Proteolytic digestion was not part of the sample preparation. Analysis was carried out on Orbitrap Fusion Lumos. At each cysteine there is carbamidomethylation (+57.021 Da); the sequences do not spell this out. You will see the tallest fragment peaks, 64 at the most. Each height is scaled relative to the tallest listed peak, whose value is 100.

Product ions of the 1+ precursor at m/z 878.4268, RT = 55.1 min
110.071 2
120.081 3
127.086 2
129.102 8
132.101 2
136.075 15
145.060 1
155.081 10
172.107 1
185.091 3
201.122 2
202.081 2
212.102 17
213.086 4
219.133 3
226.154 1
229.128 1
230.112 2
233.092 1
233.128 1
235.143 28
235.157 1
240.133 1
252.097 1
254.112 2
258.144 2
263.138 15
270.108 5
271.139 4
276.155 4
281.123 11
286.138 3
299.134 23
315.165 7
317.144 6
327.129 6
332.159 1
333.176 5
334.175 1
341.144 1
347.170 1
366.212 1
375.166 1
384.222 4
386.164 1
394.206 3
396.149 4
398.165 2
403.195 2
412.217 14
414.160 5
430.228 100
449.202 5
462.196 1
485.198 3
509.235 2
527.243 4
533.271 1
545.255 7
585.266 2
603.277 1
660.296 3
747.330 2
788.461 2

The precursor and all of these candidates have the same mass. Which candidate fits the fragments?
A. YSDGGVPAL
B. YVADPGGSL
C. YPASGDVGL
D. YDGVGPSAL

Pick B, YVADPGGSL. Matched b and y ions stand at 2 for A, 12 for B, 3 for C and 2 for D.

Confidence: 99%
Identified fragments: y(1) (132.101), y(2) (219.133), y(3) (276.155), y(4) (333.176), y(5) (430.228), y(6) (545.255), b(2) (263.138), b(3) (334.175), b(4) (449.202), b(6) (603.277), b(7) (660.296), b(8) (747.330), y(2)-H2O (201.122), y(3)-H2O (258.144), y(4)-H2O (315.165), y(5)-H2O (412.217), y(6)-H2O (527.243), b(6)-H2O (585.266), a(2) (235.143), int PG-CO (127.086), int GS (145.060), int PG (155.081), int DP-CO (185.091), int GGS (202.081), int PGG (212.102), int DP (213.086), int DPG (270.108), int VAD (286.138), int PGGS (299.134), int DPGG (327.129), int ADPG (341.144), imm. Y (136.075)